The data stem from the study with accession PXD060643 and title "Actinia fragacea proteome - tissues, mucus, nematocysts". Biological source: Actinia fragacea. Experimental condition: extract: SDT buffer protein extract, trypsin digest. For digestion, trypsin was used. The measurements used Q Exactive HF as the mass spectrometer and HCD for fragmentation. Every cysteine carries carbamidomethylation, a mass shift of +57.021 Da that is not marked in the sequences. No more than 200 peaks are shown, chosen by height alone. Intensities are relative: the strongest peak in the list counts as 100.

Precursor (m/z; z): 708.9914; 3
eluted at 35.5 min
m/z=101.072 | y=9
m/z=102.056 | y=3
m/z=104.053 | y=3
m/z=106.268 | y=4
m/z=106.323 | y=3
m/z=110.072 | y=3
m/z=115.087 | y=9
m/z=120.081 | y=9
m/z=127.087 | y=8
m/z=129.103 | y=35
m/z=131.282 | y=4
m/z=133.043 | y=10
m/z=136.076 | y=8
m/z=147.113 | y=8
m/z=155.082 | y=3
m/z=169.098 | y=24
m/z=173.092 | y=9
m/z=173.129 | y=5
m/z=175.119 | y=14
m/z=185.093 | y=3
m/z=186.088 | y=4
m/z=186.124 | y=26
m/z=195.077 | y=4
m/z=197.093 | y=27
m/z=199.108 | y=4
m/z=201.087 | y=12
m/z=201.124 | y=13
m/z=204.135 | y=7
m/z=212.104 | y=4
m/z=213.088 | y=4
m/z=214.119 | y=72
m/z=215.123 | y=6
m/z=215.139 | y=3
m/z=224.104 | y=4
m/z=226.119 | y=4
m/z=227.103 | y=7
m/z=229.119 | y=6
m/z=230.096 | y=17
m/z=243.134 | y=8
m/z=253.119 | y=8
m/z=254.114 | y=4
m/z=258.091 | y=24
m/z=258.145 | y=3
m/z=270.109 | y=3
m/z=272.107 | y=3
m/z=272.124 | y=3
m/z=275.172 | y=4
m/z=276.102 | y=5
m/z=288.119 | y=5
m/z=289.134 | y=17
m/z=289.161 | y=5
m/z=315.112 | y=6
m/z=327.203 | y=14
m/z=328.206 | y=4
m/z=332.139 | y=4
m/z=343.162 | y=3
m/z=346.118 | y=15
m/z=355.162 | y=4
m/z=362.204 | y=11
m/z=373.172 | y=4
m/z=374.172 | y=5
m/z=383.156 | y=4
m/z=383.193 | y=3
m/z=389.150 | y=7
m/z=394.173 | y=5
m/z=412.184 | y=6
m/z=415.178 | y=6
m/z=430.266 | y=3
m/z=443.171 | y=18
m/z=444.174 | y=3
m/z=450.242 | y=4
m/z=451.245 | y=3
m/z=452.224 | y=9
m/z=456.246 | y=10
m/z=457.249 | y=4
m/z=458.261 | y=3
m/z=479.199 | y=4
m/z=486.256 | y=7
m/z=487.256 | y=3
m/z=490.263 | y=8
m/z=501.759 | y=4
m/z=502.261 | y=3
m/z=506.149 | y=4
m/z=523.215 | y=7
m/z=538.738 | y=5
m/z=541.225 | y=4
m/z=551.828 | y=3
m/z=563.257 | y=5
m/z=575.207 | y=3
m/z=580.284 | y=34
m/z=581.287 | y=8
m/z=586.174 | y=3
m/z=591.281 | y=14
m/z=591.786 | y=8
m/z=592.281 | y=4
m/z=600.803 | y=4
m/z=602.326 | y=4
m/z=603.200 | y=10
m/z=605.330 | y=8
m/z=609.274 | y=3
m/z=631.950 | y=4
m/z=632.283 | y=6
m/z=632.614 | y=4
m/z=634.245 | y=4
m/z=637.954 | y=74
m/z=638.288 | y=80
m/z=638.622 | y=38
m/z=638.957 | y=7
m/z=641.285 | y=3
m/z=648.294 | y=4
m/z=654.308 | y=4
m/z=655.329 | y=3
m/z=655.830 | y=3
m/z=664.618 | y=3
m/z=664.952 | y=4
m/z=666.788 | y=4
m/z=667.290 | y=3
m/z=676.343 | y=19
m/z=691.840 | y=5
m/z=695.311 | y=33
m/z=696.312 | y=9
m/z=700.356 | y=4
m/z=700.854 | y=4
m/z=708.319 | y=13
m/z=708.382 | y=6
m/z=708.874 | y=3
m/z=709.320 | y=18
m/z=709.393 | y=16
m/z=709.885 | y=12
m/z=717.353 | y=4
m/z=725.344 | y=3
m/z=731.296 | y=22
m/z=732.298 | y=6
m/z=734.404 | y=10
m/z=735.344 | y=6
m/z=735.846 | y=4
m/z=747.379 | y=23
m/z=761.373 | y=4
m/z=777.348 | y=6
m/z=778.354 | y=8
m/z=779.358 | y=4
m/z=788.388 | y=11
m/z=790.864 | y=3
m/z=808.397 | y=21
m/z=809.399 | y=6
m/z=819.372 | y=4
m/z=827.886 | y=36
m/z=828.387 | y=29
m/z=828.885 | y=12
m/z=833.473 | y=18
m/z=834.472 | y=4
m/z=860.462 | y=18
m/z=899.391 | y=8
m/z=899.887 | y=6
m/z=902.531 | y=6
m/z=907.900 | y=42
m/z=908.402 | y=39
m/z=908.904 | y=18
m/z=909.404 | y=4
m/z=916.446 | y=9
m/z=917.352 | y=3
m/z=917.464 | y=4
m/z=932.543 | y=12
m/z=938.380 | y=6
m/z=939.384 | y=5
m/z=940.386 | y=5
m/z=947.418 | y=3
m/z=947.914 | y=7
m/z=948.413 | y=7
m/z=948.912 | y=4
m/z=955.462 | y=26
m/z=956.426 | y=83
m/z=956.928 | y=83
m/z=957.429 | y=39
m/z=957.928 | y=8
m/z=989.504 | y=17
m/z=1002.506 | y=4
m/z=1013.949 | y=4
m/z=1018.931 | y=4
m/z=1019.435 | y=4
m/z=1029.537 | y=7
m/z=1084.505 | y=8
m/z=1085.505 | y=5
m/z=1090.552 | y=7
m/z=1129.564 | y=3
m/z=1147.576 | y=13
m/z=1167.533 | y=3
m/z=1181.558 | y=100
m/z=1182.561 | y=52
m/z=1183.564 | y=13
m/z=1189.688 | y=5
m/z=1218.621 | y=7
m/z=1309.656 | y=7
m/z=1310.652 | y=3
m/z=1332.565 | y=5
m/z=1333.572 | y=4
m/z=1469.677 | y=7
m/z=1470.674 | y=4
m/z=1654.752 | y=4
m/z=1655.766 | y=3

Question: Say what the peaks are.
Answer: 1181.558 -> y9, 956.426 -> y15++, 956.928 -> y15++ M+1, 638.288 -> y15+++ M+1, 637.954 -> y15+++, 214.119 -> b2, 1182.561 -> y9 M+1, 907.900 -> y14++, 957.429 -> y15++ M+2, 908.402 -> y14++ M+1, 638.622 -> y15+++ M+2, 827.886 -> y13++, 580.284 -> y4, 695.311 -> y5, 828.387 -> y13++ M+1, 197.093 -> b2-NH3, 955.462 -> y7, 186.124 -> a2, 258.091 -> int. PC, 731.296 -> int. PCGQCK, 808.397 -> y6, 443.171 -> int. PCGQ, 908.904 -> y14++ M+2, 289.134 -> int. CK, 230.096 -> int. PC-CO, 346.118 -> int. CGQ, 591.281 -> y9++, 175.119 -> y1, 1183.564 -> y9 M+2, 201.124 -> int. LD-CO, 828.885 -> y13++ M+2, 133.043 -> imm C(cam), 603.200 -> int. PCGQC, 452.224 -> y3, 120.081 -> imm F, 696.312 -> y5 M+1, 101.072 -> imm Q, 957.928 -> y15++ M+3, 1084.505 -> y8, 581.287 -> y4 M+1, 136.076 -> imm Y, 591.786 -> y9++ M+1, 899.391 -> y14-NH3++, 1309.656 -> y10, 947.914 -> y15-NH3++, 948.413 -> y15-NH3++ M+1, 227.103 -> int. PE, 1469.677 -> y11, 638.957 -> y15+++ M+3, 735.344 -> y11++, 809.399 -> y6 M+1, 899.887 -> y14-NH3++ M+1, 732.298 -> int. PCGQCK M+1, 229.119 -> int. LD, 315.112 -> int. PCG, 215.123 -> b2 M+1, 289.161 -> y2, 374.172 -> int. PEF, 563.257 -> y4-NH3, 1085.505 -> y8 M+1, 948.912 -> y15-NH3++ M+2, 909.404 -> y14++ M+3, 819.372 -> y13-NH3++, 506.149 -> int. CGQC, 1654.752 -> y13, 186.088 -> int. GQ, 735.846 -> y11++ M+1, 1470.674 -> y11 M+1, 212.104 -> int. NP, 199.108 -> int. PE-CO, 655.329 -> y10++, 1310.652 -> y10 M+1, 102.056 -> imm E, 655.830 -> y10++ M+1, 444.174 -> int. PCGQ M+1, 790.864 -> y12-NH3++, 1655.766 -> y13 M+1, 487.256 -> int. PEFL, 947.418 -> y15-H2O++

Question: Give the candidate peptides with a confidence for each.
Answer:
1. VNPCGQCKPEFLDQYNR [very high]
Likely co-fragmented peptide: EAAGTELAWQSAGK [z=2] - 147.113 -> y1, 201.087 -> b2, 204.135 -> y2, 272.124 -> b3, 275.172 -> y3, 362.204 -> y4, 490.263 -> y5, 676.343 -> y6, 747.379 -> y7, 860.462 -> y8, 989.504 -> y9, 1090.552 -> y10, 1147.576 -> y11